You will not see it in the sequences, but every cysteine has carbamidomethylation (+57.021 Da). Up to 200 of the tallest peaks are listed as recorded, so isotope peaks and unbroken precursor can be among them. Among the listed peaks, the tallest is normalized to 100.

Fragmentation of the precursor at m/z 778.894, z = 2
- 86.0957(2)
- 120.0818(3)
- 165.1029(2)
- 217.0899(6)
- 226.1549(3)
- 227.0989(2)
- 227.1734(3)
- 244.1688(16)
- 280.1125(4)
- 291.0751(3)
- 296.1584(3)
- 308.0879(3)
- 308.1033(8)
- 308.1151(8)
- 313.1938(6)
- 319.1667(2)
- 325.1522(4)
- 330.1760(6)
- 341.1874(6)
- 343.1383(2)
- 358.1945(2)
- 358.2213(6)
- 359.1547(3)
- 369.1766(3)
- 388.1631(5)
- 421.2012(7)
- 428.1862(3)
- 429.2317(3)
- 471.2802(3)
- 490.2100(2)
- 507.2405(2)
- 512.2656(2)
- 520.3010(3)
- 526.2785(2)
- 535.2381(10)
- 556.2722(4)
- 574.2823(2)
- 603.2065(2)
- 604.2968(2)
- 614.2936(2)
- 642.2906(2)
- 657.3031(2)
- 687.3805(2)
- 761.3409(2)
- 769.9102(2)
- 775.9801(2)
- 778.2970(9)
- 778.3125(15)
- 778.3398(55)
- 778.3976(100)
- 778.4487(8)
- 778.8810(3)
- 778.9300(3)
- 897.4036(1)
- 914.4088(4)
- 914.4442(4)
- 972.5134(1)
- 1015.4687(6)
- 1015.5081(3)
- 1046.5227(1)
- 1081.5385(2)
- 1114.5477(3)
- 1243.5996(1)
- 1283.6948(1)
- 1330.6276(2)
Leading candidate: ILSEVTPDQSKPEN (0.99)
PTMs: none; Formula: C66H109N17O26; Matched intensity: 9%; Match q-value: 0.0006; Observed mass: 1555.773 Da
Annotation:
- 1015.4687: y9
- 556.2722: y5-H2O
- 914.4088: y8
- 227.1734: b2
- 1114.5477: y10
- 359.1547: y3
- 657.3031: y12-NH3++
- 574.2823: y5
- 1330.6276: y12
- 86.0957: L/I immonium
- 897.4036: y8-NH3
- 1243.5996: y11

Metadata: The sample material stems from Homo sapiens. Conditions of this sample: material: induced pluripotent stem cells; strain: 32R1-P32. Protease used: trypsin. The instrument was TripleTOF 5600.